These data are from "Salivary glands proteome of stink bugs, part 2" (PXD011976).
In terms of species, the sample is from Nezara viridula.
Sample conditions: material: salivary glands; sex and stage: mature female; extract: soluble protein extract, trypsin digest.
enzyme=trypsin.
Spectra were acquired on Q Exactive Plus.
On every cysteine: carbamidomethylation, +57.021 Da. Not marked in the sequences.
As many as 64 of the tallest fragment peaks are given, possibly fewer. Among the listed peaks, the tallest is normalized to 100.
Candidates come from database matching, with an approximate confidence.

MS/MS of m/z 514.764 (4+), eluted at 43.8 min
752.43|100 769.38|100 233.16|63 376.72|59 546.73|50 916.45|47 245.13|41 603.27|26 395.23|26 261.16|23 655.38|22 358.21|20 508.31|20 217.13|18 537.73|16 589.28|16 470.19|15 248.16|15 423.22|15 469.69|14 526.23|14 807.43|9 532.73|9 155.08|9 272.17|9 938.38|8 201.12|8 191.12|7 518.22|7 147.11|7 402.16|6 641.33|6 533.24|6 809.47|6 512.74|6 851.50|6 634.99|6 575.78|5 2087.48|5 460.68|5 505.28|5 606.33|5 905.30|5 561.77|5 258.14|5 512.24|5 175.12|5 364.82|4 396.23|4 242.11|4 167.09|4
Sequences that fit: {"GPSSDSMHVGHLVPFIFTK": "very high"}
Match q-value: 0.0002 | Protein: Tryptophan--tRNA ligase, cytoplasmic (NEZAVI_LOCUS5484, A0A9P0H171) | Residues: 100-118 | Organism: Nezara viridula | Precursor neutral mass: 2055.027 Da | Order taken from the database: G1-P2, S4-H11
Marked peaks:
ion	m/z
y1	147.11
y2	248.16
y3	395.23
y4	508.31
y5	655.38
y6	752.43
y6++	376.72
y7	851.50
b2	155.08
b3	242.11
b11++	546.73
b11+++	364.82
b12++	603.27
b11-H2O++	537.73
internal PF-CO	217.13
internal FI-CO	233.16
internal PF	245.13
internal FI	261.16
internal PFI	358.21
internal PFIF	505.28
internal PFIFT	606.33